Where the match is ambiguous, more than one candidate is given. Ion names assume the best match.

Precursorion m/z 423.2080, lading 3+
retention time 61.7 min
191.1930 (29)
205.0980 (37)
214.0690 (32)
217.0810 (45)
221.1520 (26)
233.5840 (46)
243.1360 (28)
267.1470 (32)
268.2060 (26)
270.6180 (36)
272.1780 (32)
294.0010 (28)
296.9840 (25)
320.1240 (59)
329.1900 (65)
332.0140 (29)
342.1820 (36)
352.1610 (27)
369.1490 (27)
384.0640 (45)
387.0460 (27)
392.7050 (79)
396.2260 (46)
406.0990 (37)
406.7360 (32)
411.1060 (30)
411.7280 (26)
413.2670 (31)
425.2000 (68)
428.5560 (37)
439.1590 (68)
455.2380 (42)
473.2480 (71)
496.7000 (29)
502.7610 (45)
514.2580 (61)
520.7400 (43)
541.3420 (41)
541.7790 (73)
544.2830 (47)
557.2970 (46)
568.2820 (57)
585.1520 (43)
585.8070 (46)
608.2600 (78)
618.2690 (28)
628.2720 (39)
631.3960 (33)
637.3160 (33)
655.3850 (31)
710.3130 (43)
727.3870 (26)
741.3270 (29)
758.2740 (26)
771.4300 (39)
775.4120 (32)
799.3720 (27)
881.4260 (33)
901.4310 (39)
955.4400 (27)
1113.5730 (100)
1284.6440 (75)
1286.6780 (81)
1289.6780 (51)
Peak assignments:
473.2480 → y4
544.2830 → y5 +A
320.1240 → b3 +DGF
455.2380 → y4-H2O
727.3870 → y7-NH3
392.7050 → y8-NH3²⁺
568.2820 → y11-NH3²⁺
Call: DGFFGLSASNPR (prob. 0.90)
Calculated monoisotopic mass: 1266.5993 Da
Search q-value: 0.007
Protein match: Laminin subunit beta-2 (Lamb2, P15800)
Position in protein: 457-468
Organism: Rattus norvegicus
Precursor neutral mass: 1266.602 Da
Residues whose order the peaks leave open: D1-F3, F4-S7, S9-R12

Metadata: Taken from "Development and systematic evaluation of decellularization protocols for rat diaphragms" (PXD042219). Sample organism: Rattus norvegicus. Digested with trypsin. Spectrometer: impact II.